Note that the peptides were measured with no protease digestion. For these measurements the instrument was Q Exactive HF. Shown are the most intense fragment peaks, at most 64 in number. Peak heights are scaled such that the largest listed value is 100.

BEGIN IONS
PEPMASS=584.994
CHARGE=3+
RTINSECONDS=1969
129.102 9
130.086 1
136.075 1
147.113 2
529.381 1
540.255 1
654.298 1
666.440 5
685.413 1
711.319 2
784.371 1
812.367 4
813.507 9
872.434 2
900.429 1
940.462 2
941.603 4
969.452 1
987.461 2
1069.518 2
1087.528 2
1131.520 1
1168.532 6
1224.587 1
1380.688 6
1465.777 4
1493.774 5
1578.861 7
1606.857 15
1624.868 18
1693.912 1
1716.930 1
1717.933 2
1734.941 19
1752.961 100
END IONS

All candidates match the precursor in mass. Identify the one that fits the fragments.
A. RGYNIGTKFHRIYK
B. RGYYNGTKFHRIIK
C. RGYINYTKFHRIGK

Option B.

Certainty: 99%
Ion assignments:
129.102: y1-18
130.086: y1-17
136.075: imm Y
147.113: y1
529.381: y4
540.255: b4
654.298: b5
666.440: y5
711.319: b6
784.371: a7
812.367: b7
813.507: y6
940.462: b8
941.603: y7
1069.518: b9-18
1087.528: b9
1224.587: b10
1380.688: b11
1465.777: a12
1493.774: b12
1578.861: y13-18
1606.857: b13
1752.961: prec